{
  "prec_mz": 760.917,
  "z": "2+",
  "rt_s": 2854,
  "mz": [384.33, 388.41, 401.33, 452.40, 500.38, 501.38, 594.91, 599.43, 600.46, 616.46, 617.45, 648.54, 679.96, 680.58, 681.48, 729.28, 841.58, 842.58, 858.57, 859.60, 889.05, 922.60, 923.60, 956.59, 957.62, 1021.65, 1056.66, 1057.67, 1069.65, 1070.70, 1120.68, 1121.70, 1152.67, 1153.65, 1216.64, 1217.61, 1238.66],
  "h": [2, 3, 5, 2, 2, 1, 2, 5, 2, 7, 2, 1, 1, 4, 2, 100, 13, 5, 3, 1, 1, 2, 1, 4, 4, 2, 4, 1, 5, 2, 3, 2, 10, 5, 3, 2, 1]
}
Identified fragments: 401.33 y(3)+ | 500.38 y(4)+ | 599.43 y(5)+ | 841.58 y(7)+ | 956.59 y(8)+ | 1069.65 y(9)+ | 680.58 b(3)+ | 922.60 b(5)+ | 1021.65 b(6)+ | 1120.68 b(7)+ | 600.46 y(5)+ 13C | 681.48 b(3)+ 13C | 842.58 y(7)+ 13C | 923.60 b(5)+ 13C | 1070.70 y(9)+ 13C | 1121.70 b(7)+ 13C
Top candidate: (itraq8)-M(ox)LDLEVVPER 0.99
From protein: Phagosome assembly factor 1 (Phaf1, O08654)
Location: 1-10
Residues the ladder does not order: L4-E5, P8-R10

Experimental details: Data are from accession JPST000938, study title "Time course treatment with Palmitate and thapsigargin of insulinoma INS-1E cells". The sample under study is from Rattus rattus. Recorded for this sample: material: INS-1E insulinoma cells; strain: INS-1E. The digestion used trypsin. Mass spectrometer: LTQ Orbitrap Velos. Fragmentation method: CID. Fragment m/z values are accurate only to about 0.5.